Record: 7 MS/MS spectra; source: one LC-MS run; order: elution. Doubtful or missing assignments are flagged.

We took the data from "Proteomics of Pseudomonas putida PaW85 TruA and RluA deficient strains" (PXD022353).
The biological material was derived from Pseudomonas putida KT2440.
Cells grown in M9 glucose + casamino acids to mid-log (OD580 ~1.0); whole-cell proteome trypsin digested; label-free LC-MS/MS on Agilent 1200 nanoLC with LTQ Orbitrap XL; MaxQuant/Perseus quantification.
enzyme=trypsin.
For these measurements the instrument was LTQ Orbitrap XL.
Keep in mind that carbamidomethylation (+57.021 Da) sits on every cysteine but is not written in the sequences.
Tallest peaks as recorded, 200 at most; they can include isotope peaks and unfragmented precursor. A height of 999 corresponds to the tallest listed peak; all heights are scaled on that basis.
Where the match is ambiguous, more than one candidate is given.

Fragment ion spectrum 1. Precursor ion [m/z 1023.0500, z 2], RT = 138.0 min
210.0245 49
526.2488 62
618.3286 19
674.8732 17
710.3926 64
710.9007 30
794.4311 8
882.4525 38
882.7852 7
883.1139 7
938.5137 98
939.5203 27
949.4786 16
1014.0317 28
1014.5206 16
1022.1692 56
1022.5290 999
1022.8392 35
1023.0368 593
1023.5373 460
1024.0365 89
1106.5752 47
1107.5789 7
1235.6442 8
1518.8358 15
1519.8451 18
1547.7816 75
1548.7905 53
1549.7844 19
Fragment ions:
526.2488  y4
618.3286  b11++
674.8732  b12++
710.3926  b13++
710.9007  b13++ iso1
794.4311  b15-H2O++
938.5137  b8
939.5203  b8 iso1
949.4786  b17++
1014.0317  precursor-NH3++
1106.5752  y10
1107.5789  y10 iso1
1235.6442  b11
1518.8358  b14
1519.8451  b14 iso1
Assignment: GVIREHFVPAEIAVSYEK via the M+1 peak
Reliability: 90%
Not ruled out: none
Cleavages seen: 6 of 17
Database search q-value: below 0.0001
Protein's organism: Pseudomonas putida
Neutral mass: 2044.085 Da (M+1 peak)

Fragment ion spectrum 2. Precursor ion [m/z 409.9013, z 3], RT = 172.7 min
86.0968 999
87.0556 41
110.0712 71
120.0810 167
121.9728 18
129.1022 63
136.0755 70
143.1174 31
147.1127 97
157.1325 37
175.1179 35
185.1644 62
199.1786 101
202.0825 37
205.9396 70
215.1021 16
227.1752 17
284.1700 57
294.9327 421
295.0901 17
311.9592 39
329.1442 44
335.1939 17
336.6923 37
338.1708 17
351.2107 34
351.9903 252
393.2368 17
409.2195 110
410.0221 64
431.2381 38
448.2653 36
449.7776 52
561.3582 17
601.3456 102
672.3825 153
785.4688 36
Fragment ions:
86.0968  L/I immonium
87.0556  a1
110.0712  H immonium
120.0810  F immonium
129.1022  y1-H2O
147.1127  y1
199.1786  internal LL-CO
202.0825  a2
215.1021  internal DV
227.1752  internal LL
284.1700  y2
329.1442  b3
336.6923  y6++
393.2368  y7++
431.2381  y3
449.7776  y8++
601.3456  y5
672.3825  y6
785.4688  y7
Assignment: NDVLLAGLFHK via the M+1 peak
Reliability: 99%
Not ruled out: none
Cleavages seen: 7 of 10
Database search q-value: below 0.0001
Protein's organism: Pseudomonas putida
Neutral mass: 1226.682 Da (M+1 peak)

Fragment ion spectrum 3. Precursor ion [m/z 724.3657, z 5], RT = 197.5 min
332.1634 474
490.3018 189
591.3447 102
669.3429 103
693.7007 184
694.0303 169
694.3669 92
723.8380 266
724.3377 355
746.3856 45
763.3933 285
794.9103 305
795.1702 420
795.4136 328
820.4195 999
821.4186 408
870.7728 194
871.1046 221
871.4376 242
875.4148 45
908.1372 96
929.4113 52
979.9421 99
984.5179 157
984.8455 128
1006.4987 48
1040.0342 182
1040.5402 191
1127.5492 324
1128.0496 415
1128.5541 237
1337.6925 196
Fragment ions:
490.3018  y4
591.3447  y5
693.7007  b19+++
694.0303  b19+++ iso1
694.3669  b19+++ iso2
763.3933  y7
820.4195  y8
821.4186  y8 iso1
870.7728  b24+++
871.1046  b24+++ iso1
871.4376  b24+++ iso2
1006.4987  y9
1040.0342  b19++
1040.5402  b19++ iso1
Assignment: IDKPGADLDRIRNELSVEGVTSEDWGGDTPFVK via the M+2 peak
Reliability: 60%
Not ruled out: none
Neutral mass: 3616.792 Da (M+2 peak)

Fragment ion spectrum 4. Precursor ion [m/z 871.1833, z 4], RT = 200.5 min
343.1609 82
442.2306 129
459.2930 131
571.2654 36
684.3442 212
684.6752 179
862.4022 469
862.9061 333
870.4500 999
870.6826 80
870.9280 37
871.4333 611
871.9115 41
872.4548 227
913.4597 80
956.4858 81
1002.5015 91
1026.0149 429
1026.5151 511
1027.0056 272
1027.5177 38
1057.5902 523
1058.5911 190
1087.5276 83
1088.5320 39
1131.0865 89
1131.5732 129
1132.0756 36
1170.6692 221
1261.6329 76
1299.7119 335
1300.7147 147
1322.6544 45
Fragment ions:
684.3442  y20+++
684.6752  y20+++ iso1
913.4597  y18++
956.4858  b10
1026.0149  y20++
1026.5151  y20++ iso1
1087.5276  b11
1088.5320  b11 iso1
1131.0865  y22++
1322.6544  y13
Assignment: VGSNTAQQVAMMPIPQAMTLSPHSGPMAALSQAR via the M+3 peak
Reliability: 40%
Not ruled out: VGSNTAQQVAMMPIPQAM(+15.99)ALTPHAGPMASLSQAR via the M+3 peak, 10%; VGSNTAQQVAMMPIPQAMALTPHSGPMASLSQAR via the M+3 peak, 10%
Neutral mass: 3480.704 Da (M+3 peak)

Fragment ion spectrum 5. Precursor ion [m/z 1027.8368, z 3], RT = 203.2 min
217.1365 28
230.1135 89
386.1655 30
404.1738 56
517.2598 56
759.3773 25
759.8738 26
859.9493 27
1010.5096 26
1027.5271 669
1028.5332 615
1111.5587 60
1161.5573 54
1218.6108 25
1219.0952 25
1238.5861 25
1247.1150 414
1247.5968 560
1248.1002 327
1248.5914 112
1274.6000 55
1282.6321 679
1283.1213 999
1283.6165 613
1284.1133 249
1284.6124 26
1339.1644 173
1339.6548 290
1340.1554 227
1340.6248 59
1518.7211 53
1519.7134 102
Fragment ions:
230.1135  internal TQ
386.1655  b4-H2O
404.1738  b4
517.2598  b5
759.3773  b8
1161.5573  y20++
1218.6108  y21++
1238.5861  b23-NH3++
1247.1150  b23++
1282.6321  y23++
1339.1644  y24++
1339.6548  y24++ iso1
1340.1554  y24++ iso2
Assignment: SSTQIAGNTSFEELVGRDNILEMNGEIR via the M+1 peak
Reliability: 60%
Not ruled out: none
Neutral mass: 3080.489 Da (M+1 peak)

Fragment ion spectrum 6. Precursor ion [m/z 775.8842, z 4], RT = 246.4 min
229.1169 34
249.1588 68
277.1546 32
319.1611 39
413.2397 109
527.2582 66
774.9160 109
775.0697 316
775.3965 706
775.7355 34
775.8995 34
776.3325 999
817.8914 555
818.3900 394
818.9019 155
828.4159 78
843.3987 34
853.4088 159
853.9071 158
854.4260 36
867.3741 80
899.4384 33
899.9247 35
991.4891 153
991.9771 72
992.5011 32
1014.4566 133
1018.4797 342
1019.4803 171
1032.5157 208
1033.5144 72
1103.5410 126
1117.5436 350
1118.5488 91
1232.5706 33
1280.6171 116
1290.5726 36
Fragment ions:
229.1169  internal LD
249.1588  internal YL-CO
277.1546  internal YL
319.1611  y3
527.2582  y5
817.8914  y16++
818.3900  y16++ iso1
828.4159  y8
853.4088  y17++
853.9071  y17++ iso1
991.4891  y19++
1018.4797  b9
1019.4803  b9 iso1
1032.5157  y10
1033.5144  y10 iso1
1103.5410  y11
1117.5436  b10
1118.5488  b10 iso1
1232.5706  y12
1280.6171  b11
Assignment: FFHLMLDGGVYLAPSAFEAGFTSIAHGDK via the M+2 peak
Reliability: 90%
Not ruled out: none
Cleavages seen: 11 of 28
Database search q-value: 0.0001
Protein's organism: Pseudomonas putida
Neutral mass: 3099.508 Da (M+2 peak)

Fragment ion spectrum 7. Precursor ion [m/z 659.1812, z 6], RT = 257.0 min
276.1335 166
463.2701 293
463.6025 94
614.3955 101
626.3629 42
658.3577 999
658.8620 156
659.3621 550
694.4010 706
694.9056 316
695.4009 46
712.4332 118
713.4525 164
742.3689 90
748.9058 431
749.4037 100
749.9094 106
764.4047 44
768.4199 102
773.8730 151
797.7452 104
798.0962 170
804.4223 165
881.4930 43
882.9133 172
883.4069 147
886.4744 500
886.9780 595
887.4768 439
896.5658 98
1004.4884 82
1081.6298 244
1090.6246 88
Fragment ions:
626.3629  b7
713.4525  y6
768.4199  b16++
Assignment: VSPAAVTHGSLTVTITEDPIVSQPGAFSN(+0.98)GQTAVVPRSR via the M+2 peak
Reliability: 25%
Not ruled out: LAIGYTLDELQNDITGGRTPASFEPSIDYVVTKLPR, 20%; VSPAAVTHGSLTVTITEDPIVSQPGAFSNGQTAVVPRSR via the M+3 peak, 5%
Neutral mass: 3949.044 Da (M+2 peak)